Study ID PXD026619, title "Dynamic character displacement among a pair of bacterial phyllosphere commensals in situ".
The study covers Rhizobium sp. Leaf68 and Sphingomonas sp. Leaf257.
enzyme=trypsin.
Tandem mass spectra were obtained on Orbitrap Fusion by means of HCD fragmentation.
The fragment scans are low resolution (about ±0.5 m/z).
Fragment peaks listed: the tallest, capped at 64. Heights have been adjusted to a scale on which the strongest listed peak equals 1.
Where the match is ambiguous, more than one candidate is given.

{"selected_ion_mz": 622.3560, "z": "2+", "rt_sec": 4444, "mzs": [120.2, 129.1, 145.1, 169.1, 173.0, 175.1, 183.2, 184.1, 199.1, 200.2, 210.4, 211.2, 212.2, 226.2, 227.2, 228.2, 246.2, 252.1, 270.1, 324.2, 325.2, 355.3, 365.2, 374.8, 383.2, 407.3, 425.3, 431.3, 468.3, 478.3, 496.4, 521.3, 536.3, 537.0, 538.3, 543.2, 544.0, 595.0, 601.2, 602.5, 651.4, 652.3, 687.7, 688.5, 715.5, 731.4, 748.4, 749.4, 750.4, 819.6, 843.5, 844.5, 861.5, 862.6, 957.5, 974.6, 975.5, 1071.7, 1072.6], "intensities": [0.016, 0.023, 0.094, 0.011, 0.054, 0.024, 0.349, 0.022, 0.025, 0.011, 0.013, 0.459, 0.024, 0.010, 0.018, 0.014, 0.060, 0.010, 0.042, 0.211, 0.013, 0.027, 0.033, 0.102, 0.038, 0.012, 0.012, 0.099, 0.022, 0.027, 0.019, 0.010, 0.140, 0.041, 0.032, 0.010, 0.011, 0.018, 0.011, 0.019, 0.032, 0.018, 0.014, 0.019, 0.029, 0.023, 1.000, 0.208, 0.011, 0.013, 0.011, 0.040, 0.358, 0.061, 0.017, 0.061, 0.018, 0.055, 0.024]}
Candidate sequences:
1. TAPILPIYEAR, 99%
Mods: none | Formula: C58H94N14O16 | Share of listed intensity explained: 65% | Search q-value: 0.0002 | Protein match: Adenylate kinase (adk, A0A7Y7QT99) | Protein positions: 180-190 | Order taken from the database: T1-A2, Y8-E9
Annotated peaks:
  748.4 y6
  861.5 y7
  749.4 y6 isotope
  536.3 y9++
  374.8 y6++
  431.3 y7++
  145.1 a2
  862.6 y7 isotope
  974.6 y8
  246.2 y2
  1071.7 y9
  173.0 b2
  270.1 b3
  844.5 y7-NH3
  383.2 b4
  365.2 b4-H2O
  538.3 y4
  651.4 y5
  355.3 a4
  478.3 b5-H2O
  1072.6 y9 isotope
  175.1 y1
  731.4 y6-NH3
  468.3 a5
  496.4 b5
  652.3 y5 isotope
  975.5 y8 isotope